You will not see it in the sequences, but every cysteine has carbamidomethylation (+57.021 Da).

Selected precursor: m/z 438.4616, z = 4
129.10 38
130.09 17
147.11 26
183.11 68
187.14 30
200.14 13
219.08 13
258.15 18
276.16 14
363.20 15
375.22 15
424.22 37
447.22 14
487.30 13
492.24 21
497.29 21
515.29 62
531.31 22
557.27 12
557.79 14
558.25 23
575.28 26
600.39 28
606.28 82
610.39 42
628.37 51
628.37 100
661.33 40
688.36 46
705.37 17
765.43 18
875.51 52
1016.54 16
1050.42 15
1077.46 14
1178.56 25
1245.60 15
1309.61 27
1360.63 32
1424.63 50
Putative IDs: {"QVVDMM[+15.9949]EHHPGVVEK": "70%", "QVVDM[+15.9949]MEHHPGVVEK": "30%"}
Too few site-determining ions to place the modification firmly.
Species: Trichoplusia ni
Peaks accounted for for the leading candidate: 129.10 (y1-H2O), 130.09 (y1-NH3), 147.11 (y1), 200.14 (a2), 258.15 (y2-H2O), 276.16 (y2), 375.22 (y3), 424.22 (b4-H2O), 531.31 (y5), 628.37 (y6), 765.43 (y7), 1178.56 (y10), 1245.60 (y11-CH4SO), 1309.61 (y11), 1360.63 (y12-CH4SO), 1424.63 (y12)

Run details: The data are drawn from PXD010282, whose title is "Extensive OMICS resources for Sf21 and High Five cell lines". Organisms in this study: Spodoptera frugiperda and Trichoplusia ni. Sample details: strain: High Five; material: cells; extract: tryptic peptides, high pH reversed-phase prefractionated; method: MaxQuant Andromeda peak list, HCD FTMS. Protease for the digest: trypsin. The peak lists were processed by MaxQuant, which moves fragments of known charge to their 1+ m/z.